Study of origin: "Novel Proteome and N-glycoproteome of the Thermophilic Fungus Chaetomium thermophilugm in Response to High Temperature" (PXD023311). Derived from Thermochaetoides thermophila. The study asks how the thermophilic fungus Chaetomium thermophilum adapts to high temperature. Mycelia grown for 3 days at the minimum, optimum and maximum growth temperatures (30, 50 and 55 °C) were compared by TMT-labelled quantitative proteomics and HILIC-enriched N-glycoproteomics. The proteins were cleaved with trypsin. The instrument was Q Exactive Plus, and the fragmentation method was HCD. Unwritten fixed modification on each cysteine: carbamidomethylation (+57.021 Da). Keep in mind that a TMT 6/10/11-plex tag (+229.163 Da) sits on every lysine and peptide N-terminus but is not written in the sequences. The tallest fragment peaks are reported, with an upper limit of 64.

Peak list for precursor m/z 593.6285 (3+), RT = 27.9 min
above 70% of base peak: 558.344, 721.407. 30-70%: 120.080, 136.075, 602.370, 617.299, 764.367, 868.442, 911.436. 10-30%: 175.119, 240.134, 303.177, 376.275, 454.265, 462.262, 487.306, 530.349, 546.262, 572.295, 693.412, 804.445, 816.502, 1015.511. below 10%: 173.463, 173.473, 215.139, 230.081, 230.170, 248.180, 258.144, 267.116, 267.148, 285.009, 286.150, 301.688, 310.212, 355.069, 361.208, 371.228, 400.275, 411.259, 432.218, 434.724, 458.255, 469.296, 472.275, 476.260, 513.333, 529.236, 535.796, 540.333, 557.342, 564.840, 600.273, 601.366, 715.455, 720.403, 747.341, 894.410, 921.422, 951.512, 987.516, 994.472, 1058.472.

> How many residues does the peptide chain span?
13 amino acid residues.

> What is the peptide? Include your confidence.
1. GLSAYM(ox)FFANEQR (firm, 99%)

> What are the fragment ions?
- F immonium, 120.080
- Y immonium, 136.075
- y1, 175.119
- cleaved tag, 230.170
- y2-NH3, 286.150
- y2, 303.177
- b2, 400.275
- y3, 432.218
- b3-H2O, 469.296
- b3, 487.306
- y4-NH3, 529.236
- a4, 530.349
- b4-H2O, 540.333
- y4, 546.262
- b4, 558.344
- precursor-CH4SO+++, 572.295
- y5-NH3, 600.273
- y5, 617.299
- a5, 693.412
- b5, 721.407
- y6-NH3, 747.341
- y6, 764.367
- b6-CH4SO, 804.445
- b6, 868.442
- y7-NH3, 894.410
- y7, 911.436
- b7-CH4SO, 951.512
- a7, 987.516
- y8-CH4SO, 994.472
- b7, 1015.511
- y8, 1058.472

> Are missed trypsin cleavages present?
No site was missed.

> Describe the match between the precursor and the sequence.
Against the calculated m/z of 593.6293, the error is -1.3 ppm.

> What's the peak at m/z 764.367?
The signal at m/z 764.367 is annotated y6: the last 6 residues (FANEQR), charge 1+.